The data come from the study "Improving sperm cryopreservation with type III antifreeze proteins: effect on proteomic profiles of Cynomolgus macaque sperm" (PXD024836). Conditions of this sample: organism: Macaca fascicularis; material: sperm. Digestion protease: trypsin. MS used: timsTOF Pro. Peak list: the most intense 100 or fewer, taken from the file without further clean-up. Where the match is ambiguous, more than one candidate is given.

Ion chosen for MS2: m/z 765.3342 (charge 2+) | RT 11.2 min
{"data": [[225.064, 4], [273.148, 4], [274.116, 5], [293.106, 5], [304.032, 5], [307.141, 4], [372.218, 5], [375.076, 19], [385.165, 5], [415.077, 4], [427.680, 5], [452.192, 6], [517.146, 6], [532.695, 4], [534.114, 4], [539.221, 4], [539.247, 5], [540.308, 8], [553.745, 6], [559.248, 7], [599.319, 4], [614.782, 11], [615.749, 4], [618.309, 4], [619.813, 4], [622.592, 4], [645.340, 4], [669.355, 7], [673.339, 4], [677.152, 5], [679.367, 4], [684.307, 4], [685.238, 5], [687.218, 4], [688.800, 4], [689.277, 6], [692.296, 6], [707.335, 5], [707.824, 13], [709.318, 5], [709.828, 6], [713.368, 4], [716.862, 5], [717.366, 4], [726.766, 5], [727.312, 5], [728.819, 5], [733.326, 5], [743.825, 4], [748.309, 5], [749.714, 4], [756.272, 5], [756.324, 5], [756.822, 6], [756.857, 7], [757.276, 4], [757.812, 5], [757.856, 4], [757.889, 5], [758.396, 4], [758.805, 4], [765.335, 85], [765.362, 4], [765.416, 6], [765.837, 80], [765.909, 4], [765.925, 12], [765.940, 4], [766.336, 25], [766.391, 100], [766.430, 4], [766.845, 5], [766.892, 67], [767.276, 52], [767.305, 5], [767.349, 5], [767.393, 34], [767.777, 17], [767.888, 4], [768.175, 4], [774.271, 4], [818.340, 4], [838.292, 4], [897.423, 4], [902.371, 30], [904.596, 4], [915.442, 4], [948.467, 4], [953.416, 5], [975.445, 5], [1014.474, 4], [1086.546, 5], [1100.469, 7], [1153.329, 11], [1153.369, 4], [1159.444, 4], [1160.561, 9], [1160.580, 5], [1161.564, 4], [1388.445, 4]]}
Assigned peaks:
ion	m/z
y8+	1100.47
y9++	614.78
y10++	707.82
b4+	559.25
y7-H2O+	953.42
a2+	274.12
precursor-H2O++	756.32
precursor-NH3++	756.82
precursor++	765.34
precursor++ M+1	765.84
Sequences that fit:
1) DWKEEEHC[Carbamidomethyl]LQR: 0.90
Modified residues: carbamidomethylation on C8 | Elemental formula: C64H96N20O22S | Monoisotopic mass: 1528.6729 Da | Error: -12.4 ppm | Matched intensity: 23% | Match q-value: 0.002 | Precursor neutral mass: 1528.654 Da